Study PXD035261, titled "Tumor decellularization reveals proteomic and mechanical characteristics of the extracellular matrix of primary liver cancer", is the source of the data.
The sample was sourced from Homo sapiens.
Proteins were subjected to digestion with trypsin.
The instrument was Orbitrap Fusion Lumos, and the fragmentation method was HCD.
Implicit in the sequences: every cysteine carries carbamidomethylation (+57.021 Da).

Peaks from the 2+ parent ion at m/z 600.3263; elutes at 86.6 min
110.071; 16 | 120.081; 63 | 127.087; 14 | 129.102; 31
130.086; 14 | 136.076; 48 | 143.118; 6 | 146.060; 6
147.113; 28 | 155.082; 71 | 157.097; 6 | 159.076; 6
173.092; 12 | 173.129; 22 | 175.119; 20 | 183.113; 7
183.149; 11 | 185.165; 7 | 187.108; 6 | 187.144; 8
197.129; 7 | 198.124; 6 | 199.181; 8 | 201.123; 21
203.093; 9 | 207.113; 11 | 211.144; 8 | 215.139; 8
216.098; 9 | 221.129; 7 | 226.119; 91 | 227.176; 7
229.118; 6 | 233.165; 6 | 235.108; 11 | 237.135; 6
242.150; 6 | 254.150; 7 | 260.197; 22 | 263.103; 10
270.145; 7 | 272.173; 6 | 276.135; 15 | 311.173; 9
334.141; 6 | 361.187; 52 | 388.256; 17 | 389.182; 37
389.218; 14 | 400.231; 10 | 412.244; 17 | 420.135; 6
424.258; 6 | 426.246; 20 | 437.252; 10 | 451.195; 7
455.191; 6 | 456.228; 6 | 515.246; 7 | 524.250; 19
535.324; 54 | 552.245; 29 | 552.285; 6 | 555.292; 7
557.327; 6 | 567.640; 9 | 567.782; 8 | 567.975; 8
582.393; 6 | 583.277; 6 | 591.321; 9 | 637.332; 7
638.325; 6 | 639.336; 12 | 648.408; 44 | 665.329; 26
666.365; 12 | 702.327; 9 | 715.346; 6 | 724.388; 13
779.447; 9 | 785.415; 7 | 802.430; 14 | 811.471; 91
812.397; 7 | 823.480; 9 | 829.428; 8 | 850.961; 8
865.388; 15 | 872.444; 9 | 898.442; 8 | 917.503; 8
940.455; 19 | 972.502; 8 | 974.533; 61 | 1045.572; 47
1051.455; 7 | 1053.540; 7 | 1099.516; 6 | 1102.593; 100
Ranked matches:
1. PGAYYIFQIK	99%
Molecular formula: C60H86N12O14 | Monoisotopic mass: 1198.6386 Da | Error: -0.5 ppm | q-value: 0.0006 | Protein match: Fibulin-5 (FBLN5, Q9UBX5) | Location: 375-384 | Protein's organism: Homo sapiens | Cleavage: one end was not made by the enzyme | Residues whose order the peaks leave open: none
Peak identities:
ion	m/z
Imm-F	120.081
a2	127.087
y1-H2O	129.102
y1-NH3	130.086
Imm-Y	136.076
y1	147.113
b2	155.082
a3	198.124
int. AY-CO	207.113
b3	226.119
int. AY	235.108
int. QI	242.150
y2	260.197
int. FQ	276.135
a4	361.187
y3	388.256
b4	389.182
int. IFQ	389.218
int. GAYY	455.191
a5	524.250
y4	535.324
b5	552.245
int. YIFQ	552.285
parent-H2O++	591.321
a6	637.332
y5	648.408
b6	665.329
y6	811.471
b7	812.397
b8	940.455
y7	974.533
y8	1045.572
b9	1053.540
y9	1102.593